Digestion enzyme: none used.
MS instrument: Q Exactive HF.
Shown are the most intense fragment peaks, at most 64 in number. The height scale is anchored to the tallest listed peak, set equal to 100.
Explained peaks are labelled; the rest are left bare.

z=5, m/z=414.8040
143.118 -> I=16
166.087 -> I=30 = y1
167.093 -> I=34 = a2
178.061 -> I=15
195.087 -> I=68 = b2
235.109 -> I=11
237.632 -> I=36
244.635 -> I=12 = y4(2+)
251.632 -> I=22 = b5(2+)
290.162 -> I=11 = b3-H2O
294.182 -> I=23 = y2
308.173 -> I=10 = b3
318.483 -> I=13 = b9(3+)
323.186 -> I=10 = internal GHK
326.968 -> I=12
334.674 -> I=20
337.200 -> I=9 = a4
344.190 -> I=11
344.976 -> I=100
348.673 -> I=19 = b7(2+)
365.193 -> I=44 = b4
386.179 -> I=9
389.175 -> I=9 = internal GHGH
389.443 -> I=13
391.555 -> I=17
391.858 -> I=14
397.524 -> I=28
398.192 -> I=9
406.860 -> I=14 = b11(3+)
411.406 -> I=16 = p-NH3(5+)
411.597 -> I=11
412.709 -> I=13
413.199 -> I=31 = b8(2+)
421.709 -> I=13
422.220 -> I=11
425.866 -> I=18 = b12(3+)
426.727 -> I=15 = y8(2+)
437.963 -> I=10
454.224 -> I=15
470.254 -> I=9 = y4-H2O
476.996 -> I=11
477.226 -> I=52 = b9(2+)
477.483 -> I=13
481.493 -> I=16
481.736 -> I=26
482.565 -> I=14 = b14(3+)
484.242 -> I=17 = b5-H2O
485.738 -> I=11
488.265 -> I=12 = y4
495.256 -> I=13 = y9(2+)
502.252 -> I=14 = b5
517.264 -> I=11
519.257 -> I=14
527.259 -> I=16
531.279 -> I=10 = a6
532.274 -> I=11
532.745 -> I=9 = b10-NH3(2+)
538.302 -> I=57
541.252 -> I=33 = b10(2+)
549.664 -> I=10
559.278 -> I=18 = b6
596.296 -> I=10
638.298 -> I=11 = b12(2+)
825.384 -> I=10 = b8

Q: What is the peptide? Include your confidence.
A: HGLGHGHEQQHGLGHGHKF
Assignment confidence: high
Also possible: none

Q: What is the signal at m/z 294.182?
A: m/z: 294.182 | Ion: y2 | Description: the last 2 residues (KF), charge 1+

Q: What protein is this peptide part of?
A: Kininogen-1 (KNG1, P01042), residues 459 to 477.

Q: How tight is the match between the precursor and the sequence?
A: The expected m/z is 414.8041, making the error -0.2 ppm.

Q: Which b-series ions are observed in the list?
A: b2, b3, b4, b5, b6, b7, b8, b9, b10, b11, b12 and b14.